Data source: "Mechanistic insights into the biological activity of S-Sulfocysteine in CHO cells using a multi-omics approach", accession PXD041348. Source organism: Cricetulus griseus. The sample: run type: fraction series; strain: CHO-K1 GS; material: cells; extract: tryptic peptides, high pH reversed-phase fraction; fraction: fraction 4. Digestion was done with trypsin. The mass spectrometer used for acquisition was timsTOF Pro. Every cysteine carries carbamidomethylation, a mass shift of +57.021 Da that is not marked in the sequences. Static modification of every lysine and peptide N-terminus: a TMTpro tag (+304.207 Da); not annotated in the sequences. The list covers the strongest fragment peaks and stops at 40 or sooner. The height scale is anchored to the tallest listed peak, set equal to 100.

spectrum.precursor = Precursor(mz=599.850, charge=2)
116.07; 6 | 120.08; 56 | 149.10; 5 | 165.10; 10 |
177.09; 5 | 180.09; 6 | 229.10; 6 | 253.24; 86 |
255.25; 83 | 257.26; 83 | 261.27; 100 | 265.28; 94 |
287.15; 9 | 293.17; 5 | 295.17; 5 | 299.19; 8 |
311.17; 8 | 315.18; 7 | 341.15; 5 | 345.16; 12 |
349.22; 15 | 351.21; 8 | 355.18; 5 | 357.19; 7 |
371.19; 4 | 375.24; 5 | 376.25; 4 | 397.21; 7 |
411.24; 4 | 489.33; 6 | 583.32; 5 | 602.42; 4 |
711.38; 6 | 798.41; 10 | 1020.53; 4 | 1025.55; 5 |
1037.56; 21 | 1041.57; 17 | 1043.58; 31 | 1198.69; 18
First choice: MFQSLIR, probability 90%
PTMs: only the fixed ones
Theoretical neutral mass: 1197.6865 Da
Explained intensity: 12%
Backbone bonds with an ion: 3 of 6
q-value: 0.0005
Observed mass: 1197.685 Da
Labelled peaks: [(120.08, "Imm-F"), (1198.69, "precursor"), (798.41, "b4"), (711.38, "b3"), (583.32, "b2")]